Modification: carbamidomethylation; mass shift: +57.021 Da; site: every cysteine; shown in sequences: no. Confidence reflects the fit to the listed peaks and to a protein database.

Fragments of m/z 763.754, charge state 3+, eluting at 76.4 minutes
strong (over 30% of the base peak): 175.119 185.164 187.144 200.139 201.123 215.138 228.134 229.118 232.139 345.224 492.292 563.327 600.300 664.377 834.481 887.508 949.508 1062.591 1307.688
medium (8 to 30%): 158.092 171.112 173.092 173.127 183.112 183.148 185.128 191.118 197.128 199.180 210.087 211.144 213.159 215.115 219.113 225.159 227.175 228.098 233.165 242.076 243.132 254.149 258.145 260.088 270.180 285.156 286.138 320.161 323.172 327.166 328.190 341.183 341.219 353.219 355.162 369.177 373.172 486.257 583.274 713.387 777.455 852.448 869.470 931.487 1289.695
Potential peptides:
1. GVIDSGINIIGSTLDGLTAFLGR (confident)
Modified residues: none | Elemental formula: C101H169N27O33 | Calculated monoisotopic mass: 2288.2376 Da | Share of listed intensity explained: 74% | Peptide ends: one end was not made by the enzyme
Assigned peaks: {"158.092": "y1-NH3", "171.112": "GI internal", "173.092": "TA internal", "175.119": "y1", "185.164": "VI-CO internal", "187.144": "TL-CO internal", "191.118": "AF-CO internal", "197.128": "TL-H2O internal", "199.180": "II-CO internal", "200.139": "IN-CO internal", "201.123": "ID-CO internal", "213.159": "VI internal", "215.115": "y2-NH3", "215.138": "TL internal", "219.113": "AF internal", "227.175": "II internal", "228.134": "IN internal", "229.118": "ID internal", "232.139": "y2", "242.076": "DSG-H2O internal", "258.145": "SGI internal", "260.088": "DSG internal", "270.180": "b3", "285.156": "GIN internal", "286.138": "LDG internal", "320.161": "TAF internal", "341.219": "INI internal", "345.224": "y3", "373.172": "IDSG internal", "492.292": "y4", "563.327": "y5", "664.377": "y6", "777.455": "y7", "834.481": "y8", "852.448": "b9-NH3", "869.470": "b9", "949.508": "y9", "1062.591": "y10", "1307.688": "y13"}

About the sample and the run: Digestion enzyme: trypsin. Fragmentation was carried out by HCD.